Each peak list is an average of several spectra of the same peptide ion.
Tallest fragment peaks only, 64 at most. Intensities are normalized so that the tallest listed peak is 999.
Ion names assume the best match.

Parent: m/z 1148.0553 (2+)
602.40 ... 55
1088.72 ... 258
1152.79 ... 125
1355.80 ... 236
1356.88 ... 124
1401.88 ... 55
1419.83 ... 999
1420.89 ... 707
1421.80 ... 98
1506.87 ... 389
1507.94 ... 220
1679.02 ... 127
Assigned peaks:
| m/z | ion |
|---|---|
| 1152.79 | y10 |
| 1419.83 | y13 +PGI |
| 1506.87 | y14 +S |
| 1679.02 | y16 +AT |
| 1401.88 | y13-18 |
| 1420.89 | y13 isotope |
| 1507.94 | y14 isotope |
Candidate peptides: {"NFVGQAATSPGISGQTIQESM[+15.9949]R": "60%", "another sequence or form": "40%"}

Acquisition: The sample is from Arabidopsis thaliana. Which fragmentation method? CID. The fragment scans are low resolution (about ±0.5 m/z).